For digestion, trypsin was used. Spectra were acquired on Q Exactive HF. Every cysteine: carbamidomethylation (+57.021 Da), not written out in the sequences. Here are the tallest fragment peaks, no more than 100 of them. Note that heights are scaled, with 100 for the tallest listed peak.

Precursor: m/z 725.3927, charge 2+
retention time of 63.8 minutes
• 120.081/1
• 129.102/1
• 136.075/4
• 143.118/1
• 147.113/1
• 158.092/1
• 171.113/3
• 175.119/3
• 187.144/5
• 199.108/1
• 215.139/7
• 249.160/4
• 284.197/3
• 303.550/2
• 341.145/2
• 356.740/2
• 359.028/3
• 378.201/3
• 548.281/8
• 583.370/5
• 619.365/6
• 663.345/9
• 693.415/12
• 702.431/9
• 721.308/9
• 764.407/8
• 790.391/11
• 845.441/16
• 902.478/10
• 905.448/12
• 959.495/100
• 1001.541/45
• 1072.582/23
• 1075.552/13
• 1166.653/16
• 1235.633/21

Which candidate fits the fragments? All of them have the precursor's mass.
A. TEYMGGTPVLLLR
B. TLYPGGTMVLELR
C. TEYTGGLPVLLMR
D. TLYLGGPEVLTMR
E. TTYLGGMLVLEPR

Candidate D, TLYLGGPEVLTMR.

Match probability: 0.99
Explained peaks:
- Imm-Y, 136.075
- LG-CO internal, 143.118
- y1-NH3, 158.092
- LG internal, 171.113
- y1, 175.119
- a2, 187.144
- b2, 215.139
- GGPE internal, 341.145
- b3, 378.201
- y5, 619.365
- y7, 845.441
- y8, 902.478
- y9, 959.495
- y10, 1072.582
- y11, 1235.633